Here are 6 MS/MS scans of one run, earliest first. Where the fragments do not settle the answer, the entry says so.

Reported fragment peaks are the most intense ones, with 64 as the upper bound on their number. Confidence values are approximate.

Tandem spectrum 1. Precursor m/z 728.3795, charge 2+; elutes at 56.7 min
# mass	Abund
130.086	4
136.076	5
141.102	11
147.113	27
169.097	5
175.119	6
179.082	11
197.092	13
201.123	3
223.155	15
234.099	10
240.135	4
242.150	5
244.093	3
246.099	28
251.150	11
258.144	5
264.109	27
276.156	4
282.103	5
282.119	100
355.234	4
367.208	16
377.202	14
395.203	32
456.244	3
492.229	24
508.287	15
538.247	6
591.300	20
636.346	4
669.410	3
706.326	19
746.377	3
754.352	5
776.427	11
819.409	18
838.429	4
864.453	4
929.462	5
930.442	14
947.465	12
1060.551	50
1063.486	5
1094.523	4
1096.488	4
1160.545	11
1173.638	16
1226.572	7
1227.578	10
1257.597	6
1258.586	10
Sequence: GSHILQIDVDTEK selected as M+1 [firm, 99%]
Modifications: none
Monoisotopic mass: 1453.7413 Da
Precursor neutral mass: 1454.744 Da (M+1 peak)
Assignments:
130.086  y(1)-NH3
147.113  y(1)
223.155  int. HI-CO
242.150  int. LQ
251.150  int. HI
258.144  y(2)-H2O
264.109  b(3)-H2O
276.156  y(2)
282.119  b(3)
355.234  int. ILQ
367.208  a(4)
377.202  y(3)
395.203  b(4)
456.244  int. QIDV
492.229  y(4)
508.287  b(5)
591.300  y(5)
636.346  b(6)
706.326  y(6)
819.409  y(7)
864.453  b(8)
929.462  y(8)-H2O
930.442  y(8)-NH3
947.465  y(8)
1060.551  y(9)
1173.638  y(10)

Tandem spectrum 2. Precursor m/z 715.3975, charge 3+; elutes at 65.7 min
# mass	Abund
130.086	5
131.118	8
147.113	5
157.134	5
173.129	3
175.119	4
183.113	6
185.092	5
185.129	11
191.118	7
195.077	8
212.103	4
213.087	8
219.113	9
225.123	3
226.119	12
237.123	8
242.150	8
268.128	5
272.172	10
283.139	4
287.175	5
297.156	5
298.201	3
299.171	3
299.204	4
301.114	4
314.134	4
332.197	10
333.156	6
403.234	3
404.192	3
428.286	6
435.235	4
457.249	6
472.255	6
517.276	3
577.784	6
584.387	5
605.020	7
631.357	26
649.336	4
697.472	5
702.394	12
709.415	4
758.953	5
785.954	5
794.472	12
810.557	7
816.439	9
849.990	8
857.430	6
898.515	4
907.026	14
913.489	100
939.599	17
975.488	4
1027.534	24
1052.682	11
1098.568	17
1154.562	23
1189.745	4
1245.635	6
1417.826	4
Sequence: LVAVSN[Deamidated]KIAFANPNAPVYPR selected as M+2 [good, 90%]
Modifications: deamidation on N6
Monoisotopic mass: 2141.1633 Da
Protein: Purple acid phosphatase (KK1_011952, A0A151TF71)
Location: 161-180
Precursor neutral mass: 2143.171 Da (M+2 peak)
Assignments:
175.119  y(1)
272.172  y(2)
283.139  int. ANP
332.197  int. IAF
333.156  int. FAN
403.234  int. IAFA
404.192  int. AFAN
435.235  y(3)
457.249  y(8)++
517.276  y(4)-NH3
631.357  y(5)
702.394  y(6)
816.439  y(7)
913.489  y(8)
1027.534  y(9)
1098.568  y(10)
1245.635  y(11)

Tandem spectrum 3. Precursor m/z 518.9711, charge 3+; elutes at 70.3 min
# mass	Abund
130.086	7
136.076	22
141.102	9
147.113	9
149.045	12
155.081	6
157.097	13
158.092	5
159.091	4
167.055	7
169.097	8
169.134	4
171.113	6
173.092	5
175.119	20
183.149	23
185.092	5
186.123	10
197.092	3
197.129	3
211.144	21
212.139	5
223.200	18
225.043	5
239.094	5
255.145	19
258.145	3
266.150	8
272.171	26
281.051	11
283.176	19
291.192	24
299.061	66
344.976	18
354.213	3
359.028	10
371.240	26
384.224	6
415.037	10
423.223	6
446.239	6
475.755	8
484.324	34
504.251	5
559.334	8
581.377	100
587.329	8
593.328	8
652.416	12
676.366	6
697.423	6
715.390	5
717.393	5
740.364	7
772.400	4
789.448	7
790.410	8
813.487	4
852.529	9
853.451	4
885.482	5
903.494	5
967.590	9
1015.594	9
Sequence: GVTPK[Carbamidomethyl]YSLAPLVPR [fair, 70%]
Precursor neutral mass: 1553.891 Da
Assignments:
136.076  imm. Y
141.102  int. AP-CO
157.097  b(2)
158.092  y(1)-NH3
169.097  int. AP
169.134  int. VP-CO
175.119  y(1)
183.149  int. PL-CO
186.123  y(3)++
197.129  int. VP
211.144  int. PL
255.145  y(2)-NH3
258.145  b(3)
272.171  y(2)
283.176  int. PK[Carbamidomethyl]
291.192  y(5)++
354.213  y(3)-NH3
371.240  y(3)
384.224  int. TPK[Carbamidomethyl]
446.239  int. PK[Carbamidomethyl]Y
484.324  y(4)
581.377  y(5)
652.416  y(6)
717.393  int. PK[Carbamidomethyl]YSLA
772.400  b(7)-H2O
790.410  b(7)
852.529  y(8)
885.482  b(8)-H2O
903.494  b(8)
1015.594  y(9)

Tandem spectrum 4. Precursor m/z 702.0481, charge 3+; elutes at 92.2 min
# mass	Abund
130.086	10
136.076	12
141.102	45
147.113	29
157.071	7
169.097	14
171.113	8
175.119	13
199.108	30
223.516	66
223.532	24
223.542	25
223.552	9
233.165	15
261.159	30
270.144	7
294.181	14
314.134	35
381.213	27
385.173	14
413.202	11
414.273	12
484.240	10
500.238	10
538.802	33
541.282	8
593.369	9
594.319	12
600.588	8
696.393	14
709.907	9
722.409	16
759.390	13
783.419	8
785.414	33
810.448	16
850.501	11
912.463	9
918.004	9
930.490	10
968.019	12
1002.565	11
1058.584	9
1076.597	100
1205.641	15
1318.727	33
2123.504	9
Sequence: APTDVSTILEPEKEVLSFK selected as M+1 [firm, 99%]
Modifications: none
Monoisotopic mass: 2102.1147 Da
Protein: Protein odr-4 isogeny (KK1_032188, A0A151RUP4)
Location: 398-416
Precursor neutral mass: 2103.122 Da (M+1 peak)
Assignments:
130.086  y(1)-NH3
141.102  a(2)
147.113  y(1)
169.097  b(2)
171.113  int. PT-CO
199.108  int. PT
270.144  b(3)
294.181  y(2)
314.134  int. PTD
381.213  y(3)
385.173  b(4)
413.202  int. PTDV
484.240  b(5)
500.238  int. PTDVS
538.802  y(9)++
593.369  y(5)
594.319  y(10)-H2O++
696.393  int. PEKEVL
722.409  y(6)
810.448  y(14)++
850.501  y(7)
968.019  y(17)++
1058.584  y(9)-H2O
1076.597  y(9)
1205.641  y(10)
1318.727  y(11)

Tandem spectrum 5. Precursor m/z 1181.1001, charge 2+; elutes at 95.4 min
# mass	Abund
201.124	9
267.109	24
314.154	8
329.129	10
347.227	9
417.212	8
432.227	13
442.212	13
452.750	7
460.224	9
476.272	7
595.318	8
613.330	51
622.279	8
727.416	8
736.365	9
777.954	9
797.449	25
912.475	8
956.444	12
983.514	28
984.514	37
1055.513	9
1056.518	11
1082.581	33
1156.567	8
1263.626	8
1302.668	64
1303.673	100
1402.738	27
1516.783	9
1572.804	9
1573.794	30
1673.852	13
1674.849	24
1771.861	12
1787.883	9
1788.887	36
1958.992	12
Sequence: ISMAGLNTGNVGYVADAIHEVTK selected as M+1 [good, 95%]
Modifications: none
Monoisotopic mass: 2359.1842 Da
Protein: Aspartate aminotransferase (KK1_024105, A0A151TL27)
Location: 400-422
Precursor neutral mass: 2360.186 Da (M+1 peak)
Assignments:
201.124  b(2)
267.109  int. HE
314.154  b(3)-H2O
347.227  y(3)
432.227  a(5)
442.212  b(5)-H2O
460.224  b(5)
476.272  y(4)
595.318  y(5)-H2O
613.330  y(5)
797.449  y(7)
912.475  y(8)
983.514  y(9)
984.514  y(9) isotope
1082.581  y(10)
1302.668  y(12)
1303.673  y(12) isotope
1572.804  y(15)
1673.852  y(16)
1674.849  y(16) isotope
1787.883  y(17)
1788.887  y(17) isotope

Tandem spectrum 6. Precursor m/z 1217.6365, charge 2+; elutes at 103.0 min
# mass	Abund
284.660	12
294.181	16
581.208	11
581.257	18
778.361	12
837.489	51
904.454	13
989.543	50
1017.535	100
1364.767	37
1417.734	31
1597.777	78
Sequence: REVEVGSFLPPSPSDPSFVLFK [tentative, 60%]
Precursor neutral mass: 2433.258 Da
Assignments:
294.181  y(2)
581.257  int. PPSPSD
837.489  y(7)
904.454  b(8)
989.543  a(9)
1017.535  b(9)
1417.734  y(13)
1597.777  b(15)

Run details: Source species: Cajanus cajan. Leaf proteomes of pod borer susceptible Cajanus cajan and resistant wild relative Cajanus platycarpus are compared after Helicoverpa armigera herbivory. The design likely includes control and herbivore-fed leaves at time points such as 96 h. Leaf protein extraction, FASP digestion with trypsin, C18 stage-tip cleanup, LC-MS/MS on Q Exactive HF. Sample conditions: material: leaf. Digestion: trypsin. Spectrometer: Q Exactive HF.